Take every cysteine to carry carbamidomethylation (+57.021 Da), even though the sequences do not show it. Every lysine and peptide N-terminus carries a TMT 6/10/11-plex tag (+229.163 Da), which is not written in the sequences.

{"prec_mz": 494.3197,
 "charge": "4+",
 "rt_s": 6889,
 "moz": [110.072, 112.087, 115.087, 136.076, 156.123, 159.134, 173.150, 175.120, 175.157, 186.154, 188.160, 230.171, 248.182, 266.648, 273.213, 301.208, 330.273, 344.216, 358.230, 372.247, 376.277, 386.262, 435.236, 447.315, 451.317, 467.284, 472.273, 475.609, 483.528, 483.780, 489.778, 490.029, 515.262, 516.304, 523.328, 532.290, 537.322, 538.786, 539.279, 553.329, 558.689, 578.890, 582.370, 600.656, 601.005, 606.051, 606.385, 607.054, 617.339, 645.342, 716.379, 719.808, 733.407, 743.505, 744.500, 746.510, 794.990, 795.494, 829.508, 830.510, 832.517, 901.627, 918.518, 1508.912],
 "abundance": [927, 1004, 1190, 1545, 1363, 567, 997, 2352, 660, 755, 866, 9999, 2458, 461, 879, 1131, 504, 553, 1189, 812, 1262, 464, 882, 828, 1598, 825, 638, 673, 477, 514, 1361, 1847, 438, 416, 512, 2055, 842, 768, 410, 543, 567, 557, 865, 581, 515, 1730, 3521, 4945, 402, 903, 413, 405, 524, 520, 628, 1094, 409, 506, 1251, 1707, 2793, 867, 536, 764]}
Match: AASGEAKPKAK
P(correct): 90%
Calculated mass: 1973.2445 Da; Error: +2.6 ppm; Explained intensity: 28%; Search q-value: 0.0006; Residues the ladder does not order: S3-G4, P8-K9
Assigned peaks:
tag ion: 230.171
a1: 273.213
b1: 301.208
b2: 372.247
y1: 376.277
y2: 447.315
y4 2+: 451.317
b4: 516.304
b7 2+: 537.322
y10 3+: 558.689
b5: 645.342
b6: 716.379
y4: 901.627

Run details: Organism of origin: Mus musculus. Conditions of this sample: strain: C3H/10T1/2; material: cell lysate; extract: 4xS1m aptamer RNA pulldown, RNase A eluate. The sample was digested using trypsin. Recorded with HCD fragmentation (instrument: LTQ Orbitrap Elite).